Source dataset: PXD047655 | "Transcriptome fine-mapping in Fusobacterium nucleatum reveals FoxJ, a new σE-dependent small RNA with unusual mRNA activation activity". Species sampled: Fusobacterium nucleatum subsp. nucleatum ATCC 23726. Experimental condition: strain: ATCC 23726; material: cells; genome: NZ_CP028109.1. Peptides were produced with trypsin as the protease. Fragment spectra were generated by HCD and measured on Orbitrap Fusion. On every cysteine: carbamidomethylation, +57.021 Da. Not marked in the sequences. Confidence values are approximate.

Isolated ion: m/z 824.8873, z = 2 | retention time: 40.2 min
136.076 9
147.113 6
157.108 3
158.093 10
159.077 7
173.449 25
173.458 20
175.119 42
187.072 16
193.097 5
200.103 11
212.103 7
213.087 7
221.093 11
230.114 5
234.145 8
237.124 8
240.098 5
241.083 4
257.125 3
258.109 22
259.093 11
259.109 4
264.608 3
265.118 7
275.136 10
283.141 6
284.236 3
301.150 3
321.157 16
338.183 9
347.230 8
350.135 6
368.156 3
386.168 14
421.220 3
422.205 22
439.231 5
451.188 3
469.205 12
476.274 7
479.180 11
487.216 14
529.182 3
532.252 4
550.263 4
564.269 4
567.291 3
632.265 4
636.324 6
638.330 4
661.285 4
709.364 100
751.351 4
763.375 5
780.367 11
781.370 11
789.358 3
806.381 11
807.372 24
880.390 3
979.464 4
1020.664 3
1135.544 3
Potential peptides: {"EQQQGVVEN[+0.9840]SSSVEK": "85%"}
Modified residues: deamidation on N9; Monoisotopic mass: 1647.7588 Da; Error: +0.8 ppm; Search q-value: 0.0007; Taxon: Fusobacterium nucleatum; Measured neutral mass: 1647.760 Da; Residues whose order the peaks leave open: E1-Q2, G5-V6, S10-E14
What each peak is: y(1) = 147.11, a(2) = 230.11, b(2)-18 = 240.10, b(2)-17 = 241.08, b(2) = 258.11, b(3)-18 = 368.16, b(3) = 386.17, y(6) = 636.32, y(7) = 751.35, y(8) = 880.39, y(9) = 979.46, y(11) = 1135.54